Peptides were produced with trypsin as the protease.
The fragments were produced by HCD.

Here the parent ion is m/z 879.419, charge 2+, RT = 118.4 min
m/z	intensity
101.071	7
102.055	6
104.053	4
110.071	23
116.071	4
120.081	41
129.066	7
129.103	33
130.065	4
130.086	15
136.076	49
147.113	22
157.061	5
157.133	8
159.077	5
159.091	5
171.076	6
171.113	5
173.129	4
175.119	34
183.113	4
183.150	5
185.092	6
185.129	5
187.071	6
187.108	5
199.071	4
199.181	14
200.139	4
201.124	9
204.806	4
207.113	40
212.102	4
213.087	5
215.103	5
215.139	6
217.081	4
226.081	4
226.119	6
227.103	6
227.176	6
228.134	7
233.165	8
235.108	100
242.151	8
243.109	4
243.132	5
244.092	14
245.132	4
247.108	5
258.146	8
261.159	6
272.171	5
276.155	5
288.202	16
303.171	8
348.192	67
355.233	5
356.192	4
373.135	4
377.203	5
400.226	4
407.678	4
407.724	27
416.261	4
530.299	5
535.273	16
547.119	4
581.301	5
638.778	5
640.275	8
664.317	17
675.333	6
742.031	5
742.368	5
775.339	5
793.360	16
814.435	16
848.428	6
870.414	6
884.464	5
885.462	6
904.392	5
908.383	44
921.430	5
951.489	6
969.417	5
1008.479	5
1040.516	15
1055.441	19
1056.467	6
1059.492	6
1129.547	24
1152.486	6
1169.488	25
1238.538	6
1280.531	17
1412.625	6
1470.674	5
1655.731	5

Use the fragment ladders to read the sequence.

The neutral mass calculated from the precursor m/z 879.419 and charge 2+ is 1756.823 Da.

Reading the y ions from the C-terminus, with water plus a proton (19.018) as the start:
y1 147.113: +128.095 = K
y2 276.155: +129.042 = E
y3 377.203: +101.048 = T
y5 535.273: +158.070 = a gap that may be A + S, or G + T (this step gives no order)
y6 664.317: +129.044 = E
y7 793.360: +129.043 = E
y8 908.383: +115.023 = possibly D
y9 1055.441: +147.058 = F
y10 1169.488: +114.047 = N
What remains between the final y ion and the whole peptide (MH+)? 588.34 = residues not identified by this step

From the N-terminus, the b series, with one proton (1.007) as its origin:
b2 235.108: +234.101 = a gap that may be A + Y, or F + S, or H + P (this step gives no order)
b3 348.192: +113.084 = L/I

The complement of y 1169.488 lies 241.16 from b 348.192: a gap that may be L/I + Q (this step gives no order)

So far the sequence reads [234.101]L[241.16]NF[115.023]EE[158.070]TEK, with masses in place of the unread parts. L = Leu or Ile.

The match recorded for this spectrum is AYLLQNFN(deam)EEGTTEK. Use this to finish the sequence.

AY accounts for the 234.101 gap (calc. 234.100).
LQ accounts for the 241.16 gap (calc. 241.143).
N(deam) accounts for the 115.023 gap (calc. 115.027).
GT accounts for the 158.070 gap (calc. 158.069).
Calculated mass 1756.816 Da; observed 1756.823 Da.

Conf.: almost certain, 99%
Peak identities: y1 = 147.11; y2 = 276.16; y3 = 377.20; y5 = 535.27; y6 = 664.32; y7 = 793.36; y8 = 908.38; y9 = 1055.44; y10 = 1169.49; b2 = 235.11; b3 = 348.19; y1-H2O = 129.10; y1-NH3 = 130.09; y2-H2O = 258.15; y7-H2O = 775.34; y11-NH3 = 1280.53; y11-H2O^2 = 640.28; a2 = 207.11; precursor-H2O^2 = 870.41; int GT = 159.08; int EG = 187.07; int LL-CO = 199.18; int LL = 227.18; int LQ = 242.15; int QN = 243.11; int LLQ = 355.23; int LQN = 356.19; Q immonium = 101.07; E immonium = 102.06; F immonium = 120.08; Y immonium = 136.08